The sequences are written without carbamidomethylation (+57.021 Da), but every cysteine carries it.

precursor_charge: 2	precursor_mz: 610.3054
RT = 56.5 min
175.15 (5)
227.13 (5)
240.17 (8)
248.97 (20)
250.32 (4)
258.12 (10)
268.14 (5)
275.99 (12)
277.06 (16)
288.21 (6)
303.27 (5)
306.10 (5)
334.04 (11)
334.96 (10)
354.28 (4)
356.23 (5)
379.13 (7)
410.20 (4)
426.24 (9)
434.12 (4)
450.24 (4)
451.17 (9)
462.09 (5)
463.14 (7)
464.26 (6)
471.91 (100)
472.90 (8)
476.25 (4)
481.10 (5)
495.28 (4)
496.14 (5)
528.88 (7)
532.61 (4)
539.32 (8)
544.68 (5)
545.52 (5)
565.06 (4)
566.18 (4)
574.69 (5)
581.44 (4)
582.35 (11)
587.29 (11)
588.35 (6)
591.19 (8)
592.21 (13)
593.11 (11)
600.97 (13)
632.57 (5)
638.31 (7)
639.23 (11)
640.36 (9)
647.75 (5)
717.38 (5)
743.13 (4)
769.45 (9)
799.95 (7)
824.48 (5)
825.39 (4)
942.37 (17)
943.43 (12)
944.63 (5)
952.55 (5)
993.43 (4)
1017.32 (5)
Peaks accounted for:
175.15	y1 +R
288.21	y2 +L
451.17	y3 +Y
582.35	y4 +M
639.23	y5 +G
824.48	y7 +NA
952.55	y8 +Q
268.14	b2 +[Gln->pyro-Glu]-QR
581.44	b5 +QNA
638.31	b6 +G
769.45	b7 +M
379.13	b3-NH3
240.17	a2
Leading candidate: [Gln->pyro-Glu]-QRQNAGMYLR
Confidence: 0.99
Modified residues: cyclisation to pyroglutamate on the N-terminus | Calculated monoisotopic mass: 1218.5928 Da | Precursor mass error: +2.8 ppm | Bonds covered: 7 of 9 | Source protein: tRNA (guanosine(18)-2'-O)-methyltransferase (trmH, P0AGJ3) | Taxon: Escherichia coli | Measured neutral mass: 1218.596 Da | Residues the ladder does not order: Q1-R2, N4-A5

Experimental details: The sample was prepared from Escherichia coli. Experimental condition: material: cells. Proteins were subjected to digestion with trypsin. Mass spectrometer LTQ Orbitrap Elite, fragmentation CID. MS2 resolution: low (0.5 m/z tolerance).